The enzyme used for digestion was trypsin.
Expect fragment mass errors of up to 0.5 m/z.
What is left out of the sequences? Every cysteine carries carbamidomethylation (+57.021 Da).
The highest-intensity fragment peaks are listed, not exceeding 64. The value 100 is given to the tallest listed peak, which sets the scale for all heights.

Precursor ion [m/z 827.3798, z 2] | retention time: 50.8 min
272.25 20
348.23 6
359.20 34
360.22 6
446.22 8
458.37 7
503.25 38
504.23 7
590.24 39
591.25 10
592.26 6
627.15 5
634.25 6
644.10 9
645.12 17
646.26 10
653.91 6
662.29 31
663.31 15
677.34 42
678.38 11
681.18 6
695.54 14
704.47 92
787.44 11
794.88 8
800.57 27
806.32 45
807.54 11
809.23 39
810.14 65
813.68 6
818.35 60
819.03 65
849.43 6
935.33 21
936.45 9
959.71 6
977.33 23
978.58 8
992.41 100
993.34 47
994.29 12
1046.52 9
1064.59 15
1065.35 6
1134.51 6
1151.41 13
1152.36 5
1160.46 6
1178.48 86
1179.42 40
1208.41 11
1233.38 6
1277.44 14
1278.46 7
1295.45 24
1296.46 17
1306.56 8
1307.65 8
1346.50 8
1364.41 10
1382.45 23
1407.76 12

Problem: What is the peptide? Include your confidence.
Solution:
  FVTQWGEESSGSSPR (99%)

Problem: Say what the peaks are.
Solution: 272.25 [y2] | 348.23 [b3] | 359.20 [y3] | 360.22 [y3 M+1] | 446.22 [y4] | 503.25 [y5] | 504.23 [y5 M+1] | 590.24 [y6] | 591.25 [y6 M+1] | 634.25 [a5] | 653.91 [y12^2+] | 662.29 [b5] | 663.31 [b5 M+1] | 677.34 [y7] | 678.38 [y7 M+1] | 704.47 [y13^2+] | 806.32 [y8] | 818.35 [parent-H2O^2+] | 935.33 [y9] | 936.45 [y9 M+1] | 977.33 [b8] | 992.41 [y10] | 993.34 [y10 M+1] | 1046.52 [b9-H2O] | 1064.59 [b9] | 1134.51 [b10-NH3] | 1151.41 [b10] | 1152.36 [b10 M+1] | 1160.46 [y11-H2O] | 1178.48 [y11] | 1179.42 [y11 M+1] | 1208.41 [b11] | 1277.44 [b12-H2O] | 1295.45 [b12] | 1296.46 [b12 M+1] | 1306.56 [y12] | 1382.45 [b13] | 1407.76 [y13]